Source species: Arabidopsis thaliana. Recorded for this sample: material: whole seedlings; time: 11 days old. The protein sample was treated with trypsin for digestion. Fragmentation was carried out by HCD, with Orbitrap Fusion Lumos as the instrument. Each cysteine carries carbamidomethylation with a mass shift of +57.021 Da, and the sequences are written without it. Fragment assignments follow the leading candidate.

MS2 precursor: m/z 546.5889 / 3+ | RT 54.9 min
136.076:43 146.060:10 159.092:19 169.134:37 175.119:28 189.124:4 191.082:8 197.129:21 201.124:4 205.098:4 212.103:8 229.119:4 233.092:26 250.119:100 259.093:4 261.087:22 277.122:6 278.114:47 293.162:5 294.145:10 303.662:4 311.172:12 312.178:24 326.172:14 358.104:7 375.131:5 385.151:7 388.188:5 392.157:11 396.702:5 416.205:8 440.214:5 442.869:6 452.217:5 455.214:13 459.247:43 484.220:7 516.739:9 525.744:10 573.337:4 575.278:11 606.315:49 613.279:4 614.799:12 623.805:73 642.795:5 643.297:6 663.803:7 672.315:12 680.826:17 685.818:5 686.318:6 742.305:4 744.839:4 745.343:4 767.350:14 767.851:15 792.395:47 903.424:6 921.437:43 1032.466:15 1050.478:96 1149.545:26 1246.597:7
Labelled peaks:
175.119 y1 +R
312.178 y2 +H
459.247 y3 +F
606.315 y4 +F
303.662 y4++
792.395 y5 +W
396.702 y5++
921.437 y6 +E
1050.478 y7 +E
525.744 y7++
1149.545 y8 +V
575.278 y8++
1246.597 y9 +P
623.805 y9++
416.205 y9+++
680.826 y10++ +N
278.114 b2 +NY
392.157 b3 +N
388.188 y5-NH3++
903.424 y6-H2O
452.217 y6-H2O++
1032.466 y7-H2O
516.739 y7-H2O++
614.799 y9-H2O++
672.315 y10-NH3++
261.087 b2-NH3
375.131 b3-NH3
250.119 a2
169.134 internal PV-CO
197.129 internal PV
201.124 internal VE-CO
212.103 internal NP
229.119 internal VE
259.093 internal EE
311.172 internal NPV
326.172 internal PVE
440.214 internal NPVE
455.214 internal PVEE
136.076 imm(Y)
159.092 imm(W)
Peptide: NYNPVEEWFFHR (99%)
Chemical formula: C78H100N20O20 | Precursor mass error: +1.6 ppm | Matched intensity: 84% | Bonds covered: 10 of 11 | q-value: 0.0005 | Order not fixed by the main ion series: N1-Y2